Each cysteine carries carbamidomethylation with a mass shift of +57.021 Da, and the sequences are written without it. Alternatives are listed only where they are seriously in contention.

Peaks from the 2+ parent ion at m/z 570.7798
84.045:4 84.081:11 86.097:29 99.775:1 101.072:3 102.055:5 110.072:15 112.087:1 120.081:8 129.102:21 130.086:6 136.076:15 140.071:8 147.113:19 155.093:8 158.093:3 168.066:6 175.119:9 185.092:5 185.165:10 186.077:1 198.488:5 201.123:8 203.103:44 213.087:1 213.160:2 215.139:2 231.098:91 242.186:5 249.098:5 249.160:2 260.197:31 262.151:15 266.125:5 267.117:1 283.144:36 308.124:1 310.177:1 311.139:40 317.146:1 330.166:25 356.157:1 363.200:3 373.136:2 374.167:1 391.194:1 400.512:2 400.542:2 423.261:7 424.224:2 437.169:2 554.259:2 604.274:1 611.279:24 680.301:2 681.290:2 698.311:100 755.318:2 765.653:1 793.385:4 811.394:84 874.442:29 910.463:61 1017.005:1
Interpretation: TEVISGYESR
Reliability: 0.99
Alternative assignments: n/a
Mods: none | Elemental formula: C48H77N13O19 | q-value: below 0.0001 | Order taken from the database: T1-E2
Annotation: 698.311 = y6 | 231.098 = b2 | 811.394 = y7 | 910.463 = y8 | 203.103 = a2 | 86.097 = imm. L/I | 330.166 = b3 | 611.279 = y5 | 262.151 = y2 | 136.076 = imm. Y | 185.165 = int(VI-CO) | 175.119 = y1 | 201.123 = int(IS) | 102.055 = imm. E | 84.045 = imm. E-H2O | 793.385 = y7-H2O | 158.093 = y1-NH3 | 213.160 = int(VI) | 554.259 = y4 | 437.169 = int(SGYE) | 681.290 = y6-NH3 | 680.301 = y6-H2O | 213.087 = b2-H2O | 112.087 = imm. R-NH3 | 391.194 = y3 | 308.124 = int(SGY) | 374.167 = y3-NH3

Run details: The sample is from Schistosoma mansoni. The sample: material: esophageal fragment; time: adult, 45 days after mouse infection. Protein digestion was performed with trypsin.